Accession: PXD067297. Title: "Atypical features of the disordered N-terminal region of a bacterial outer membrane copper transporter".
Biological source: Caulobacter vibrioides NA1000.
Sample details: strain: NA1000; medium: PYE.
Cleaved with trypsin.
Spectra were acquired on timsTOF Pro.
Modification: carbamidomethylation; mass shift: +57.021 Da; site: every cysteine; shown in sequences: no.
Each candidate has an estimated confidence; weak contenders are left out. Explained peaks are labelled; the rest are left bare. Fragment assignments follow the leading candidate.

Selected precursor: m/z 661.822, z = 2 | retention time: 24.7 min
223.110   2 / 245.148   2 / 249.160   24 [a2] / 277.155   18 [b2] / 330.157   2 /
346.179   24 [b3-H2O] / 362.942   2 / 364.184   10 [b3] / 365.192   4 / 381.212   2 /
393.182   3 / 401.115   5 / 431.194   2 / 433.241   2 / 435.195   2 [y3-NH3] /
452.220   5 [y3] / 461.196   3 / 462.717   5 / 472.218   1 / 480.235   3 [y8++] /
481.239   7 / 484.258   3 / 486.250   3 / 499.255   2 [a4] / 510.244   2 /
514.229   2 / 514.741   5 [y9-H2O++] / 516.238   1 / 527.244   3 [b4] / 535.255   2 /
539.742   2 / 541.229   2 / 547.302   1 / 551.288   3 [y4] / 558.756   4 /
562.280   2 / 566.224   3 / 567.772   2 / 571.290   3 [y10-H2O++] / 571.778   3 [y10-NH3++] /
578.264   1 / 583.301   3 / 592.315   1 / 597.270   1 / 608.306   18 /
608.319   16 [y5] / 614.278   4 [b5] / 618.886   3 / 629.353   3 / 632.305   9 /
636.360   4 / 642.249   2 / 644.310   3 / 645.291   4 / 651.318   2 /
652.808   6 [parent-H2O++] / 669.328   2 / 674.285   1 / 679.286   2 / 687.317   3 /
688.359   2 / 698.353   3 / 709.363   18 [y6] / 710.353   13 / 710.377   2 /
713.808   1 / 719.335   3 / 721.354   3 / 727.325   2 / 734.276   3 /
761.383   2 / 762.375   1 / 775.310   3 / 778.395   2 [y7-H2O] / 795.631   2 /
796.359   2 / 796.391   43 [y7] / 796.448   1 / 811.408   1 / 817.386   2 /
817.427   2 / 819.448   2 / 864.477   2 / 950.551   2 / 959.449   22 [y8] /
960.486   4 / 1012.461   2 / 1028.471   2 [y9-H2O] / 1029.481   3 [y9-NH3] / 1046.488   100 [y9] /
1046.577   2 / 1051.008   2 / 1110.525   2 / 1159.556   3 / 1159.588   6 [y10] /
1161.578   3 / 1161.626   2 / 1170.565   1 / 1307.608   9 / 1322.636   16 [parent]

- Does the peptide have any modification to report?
  No.

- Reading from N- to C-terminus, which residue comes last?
  Arginine, i.e. R.

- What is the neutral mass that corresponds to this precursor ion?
  It is 1321.629 Da, since (m/z − 1.00728) × 2 gives that value.

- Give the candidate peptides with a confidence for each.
  YLSYSTGVNYR [almost certain]

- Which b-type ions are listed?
  b2, b3, b4 and b5.

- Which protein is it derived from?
  TonB-dependent receptor (CCNA_03249, A0A0H3CBW4), residues 587 to 597 (not unique: other genes encoding it, 1).